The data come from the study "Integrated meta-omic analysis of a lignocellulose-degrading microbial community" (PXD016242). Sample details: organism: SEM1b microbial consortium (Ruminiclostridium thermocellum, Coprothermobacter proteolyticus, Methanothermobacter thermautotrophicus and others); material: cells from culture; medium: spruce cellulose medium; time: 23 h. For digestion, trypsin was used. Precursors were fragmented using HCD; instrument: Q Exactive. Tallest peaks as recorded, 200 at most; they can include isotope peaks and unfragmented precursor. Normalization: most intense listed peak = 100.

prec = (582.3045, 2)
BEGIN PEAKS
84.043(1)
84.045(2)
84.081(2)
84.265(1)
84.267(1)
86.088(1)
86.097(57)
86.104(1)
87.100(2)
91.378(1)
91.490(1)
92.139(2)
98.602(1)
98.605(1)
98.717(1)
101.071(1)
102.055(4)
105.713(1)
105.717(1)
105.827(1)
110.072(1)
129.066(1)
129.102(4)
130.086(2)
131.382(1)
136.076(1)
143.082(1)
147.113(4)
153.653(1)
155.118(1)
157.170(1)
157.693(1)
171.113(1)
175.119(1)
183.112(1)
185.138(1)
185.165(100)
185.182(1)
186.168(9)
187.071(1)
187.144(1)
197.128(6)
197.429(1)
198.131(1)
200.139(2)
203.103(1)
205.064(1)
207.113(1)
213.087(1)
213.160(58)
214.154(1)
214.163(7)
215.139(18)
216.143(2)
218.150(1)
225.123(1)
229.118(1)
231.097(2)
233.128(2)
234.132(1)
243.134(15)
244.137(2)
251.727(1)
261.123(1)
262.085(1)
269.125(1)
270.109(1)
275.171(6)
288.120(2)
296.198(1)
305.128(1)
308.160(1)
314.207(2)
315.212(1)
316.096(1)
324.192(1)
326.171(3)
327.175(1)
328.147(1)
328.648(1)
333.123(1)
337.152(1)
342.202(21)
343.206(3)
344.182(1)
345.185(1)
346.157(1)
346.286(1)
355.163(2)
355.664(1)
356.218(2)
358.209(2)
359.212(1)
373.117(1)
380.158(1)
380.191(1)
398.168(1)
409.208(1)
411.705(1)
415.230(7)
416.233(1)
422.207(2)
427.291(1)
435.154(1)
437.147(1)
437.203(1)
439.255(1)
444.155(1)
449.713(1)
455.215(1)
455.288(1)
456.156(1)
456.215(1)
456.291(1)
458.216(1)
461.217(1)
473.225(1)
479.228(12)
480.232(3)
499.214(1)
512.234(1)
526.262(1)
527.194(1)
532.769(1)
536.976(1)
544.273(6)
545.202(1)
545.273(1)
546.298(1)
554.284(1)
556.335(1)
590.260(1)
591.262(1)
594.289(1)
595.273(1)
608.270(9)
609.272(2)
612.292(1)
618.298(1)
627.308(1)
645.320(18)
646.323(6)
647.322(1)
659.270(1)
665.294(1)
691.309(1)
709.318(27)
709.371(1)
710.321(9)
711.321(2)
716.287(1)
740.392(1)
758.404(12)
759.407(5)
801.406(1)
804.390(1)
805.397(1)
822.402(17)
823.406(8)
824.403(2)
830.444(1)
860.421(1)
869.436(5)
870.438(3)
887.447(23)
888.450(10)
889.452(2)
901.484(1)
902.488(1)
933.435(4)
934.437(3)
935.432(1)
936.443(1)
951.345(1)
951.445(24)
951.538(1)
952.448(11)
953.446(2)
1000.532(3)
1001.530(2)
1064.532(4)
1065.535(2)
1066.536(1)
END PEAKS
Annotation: [(84.045, "imm(E-H2O)"), (84.081, "imm(K-NH3)"), (86.097, "imm(L/I)"), (87.100, "imm(L/I) iso1"), (101.071, "internal GA-CO"), (102.055, "imm(E)"), (129.066, "internal GA"), (129.102, "y1-H2O"), (130.086, "y1-NH3"), (147.113, "y1"), (185.165, "a2"), (186.168, "a2 iso1"), (187.071, "internal EG"), (187.144, "internal IT-CO"), (197.128, "internal IT-H2O"), (198.131, "internal IT-H2O iso1"), (200.139, "y2-H2O"), (203.103, "internal TE-CO"), (205.064, "internal GM(ox)"), (213.087, "internal TE-H2O"), (213.160, "b2"), (214.163, "b2 iso1"), (215.139, "internal IT"), (216.143, "internal IT iso1"), (218.150, "y2"), (225.123, "internal LE-H2O"), (231.097, "internal TE"), (243.134, "internal LE"), (244.137, "internal LE iso1"), (262.085, "internal GM(ox)G"), (270.109, "internal TEG-H2O"), (275.171, "y3"), (288.120, "internal TEG"), (314.207, "a3"), (315.212, "a3 iso1"), (324.192, "b3-H2O"), (326.171, "internal EIT-H2O"), (327.175, "internal EIT-H2O iso1"), (333.123, "internal GM(ox)GA"), (342.202, "b3"), (343.206, "b3 iso1"), (344.182, "internal EIT"), (345.185, "internal EIT iso1"), (346.157, "y7-H2O++"), (355.163, "y7++"), (355.664, "y7++ iso1"), (356.218, "internal LEI"), (358.209, "y4-CH4SO"), (359.212, "y4-CH4SO iso1"), (411.705, "y8++"), (415.230, "y5-CH4SO"), (416.233, "y5-CH4SO iso1"), (422.207, "y4"), (427.291, "a4"), (435.154, "internal TEGM(ox)"), (455.288, "b4"), (456.291, "b4 iso1"), (473.225, "internal EITE"), (479.228, "y5"), (480.232, "y5 iso1"), (532.769, "y10++"), (544.273, "y6-CH4SO"), (545.273, "y6-CH4SO iso1"), (556.335, "b5"), (590.260, "y6-H2O"), (591.262, "y6-H2O iso1"), (608.270, "y6"), (609.272, "y6 iso1"), (645.320, "y7-CH4SO"), (646.323, "y7-CH4SO iso1"), (647.322, "y7-CH4SO iso2"), (691.309, "y7-H2O"), (709.318, "y7"), (710.321, "y7 iso1"), (711.321, "y7 iso2"), (758.404, "y8-CH4SO"), (759.407, "y8-CH4SO iso1"), (804.390, "y8-H2O"), (805.397, "y8-H2O iso1"), (822.402, "y8"), (823.406, "y8 iso1"), (824.403, "y8 iso2"), (887.447, "y9-CH4SO"), (888.450, "y9-CH4SO iso1"), (889.452, "y9-CH4SO iso2"), (933.435, "y9-H2O"), (934.437, "y9-H2O iso1"), (951.445, "y9"), (952.448, "y9 iso1"), (953.446, "y9 iso2"), (1000.532, "y10-CH4SO"), (1001.530, "y10-CH4SO iso1"), (1064.532, "y10"), (1065.535, "y10 iso1"), (1066.536, "y10 iso2")]
First choice: VLEITEGM(ox)GAK
How sure: confident, 99%
Mods: oxidation on M8 | Calculated monoisotopic mass: 1162.5904 Da | Share of listed intensity explained: 93% | Backbone bonds with an ion: 10 of 10 | Protein's organism: Thermoclostridium stercorarium | Precursor neutral mass: 1162.594 Da | Order not fixed by the main ion series: none